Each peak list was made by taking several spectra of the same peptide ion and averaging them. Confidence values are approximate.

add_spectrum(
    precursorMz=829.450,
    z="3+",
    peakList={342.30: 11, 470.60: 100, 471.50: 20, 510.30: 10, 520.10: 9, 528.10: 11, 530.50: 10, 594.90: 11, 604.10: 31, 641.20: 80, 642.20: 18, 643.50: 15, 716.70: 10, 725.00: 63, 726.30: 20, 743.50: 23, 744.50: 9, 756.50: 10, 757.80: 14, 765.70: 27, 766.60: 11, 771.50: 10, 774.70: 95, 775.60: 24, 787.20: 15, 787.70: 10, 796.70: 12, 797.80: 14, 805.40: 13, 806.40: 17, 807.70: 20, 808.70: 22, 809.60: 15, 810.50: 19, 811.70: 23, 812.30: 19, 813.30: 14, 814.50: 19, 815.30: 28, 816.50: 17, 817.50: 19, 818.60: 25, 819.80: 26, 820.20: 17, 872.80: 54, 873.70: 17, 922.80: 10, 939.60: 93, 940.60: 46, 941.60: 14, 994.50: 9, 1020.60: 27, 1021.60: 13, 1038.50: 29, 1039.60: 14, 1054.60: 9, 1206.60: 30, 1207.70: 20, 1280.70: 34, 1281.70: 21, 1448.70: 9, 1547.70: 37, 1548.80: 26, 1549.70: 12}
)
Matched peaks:
y6: 771.50
y8 +PA: 939.60
y8²⁺: 470.60
y9 +D: 1054.60
y11 +PE: 1280.70
y11²⁺: 641.20
y13 +PA: 1448.70
y13²⁺: 725.00
y16²⁺ +PPT: 872.80
b6: 743.50
b9 +PPT: 1038.50
b11 +PA: 1206.60
b11²⁺: 604.10
b14 +PED: 1547.70
b14²⁺: 774.70
b9-H2O: 1020.60
b11-H2O²⁺: 594.90
y5 or b12-H2O²⁺: 643.50
b17²⁺ or y17²⁺: 922.80
b6+i: 744.50
y8+i: 940.60
b9-H2O+i: 1021.60
b9+i: 1039.60
b11+i: 1207.70
y11+i: 1281.70
b14+i: 1548.80
ID: KREEVTPPTPAPEDPAQLKNLR - fairly high, 90%
Theoretical neutral mass: 2485.3289 Da
Bonds covered: 6 of 21
Order not fixed by the main ion series: K1-T6, P7-T9, P10-A11, P12-E13, P15-A16, Q17-R22

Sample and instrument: The sample is from Rattus norvegicus. Fragmented by CID. The fragment scans are low resolution (about ±0.5 m/z).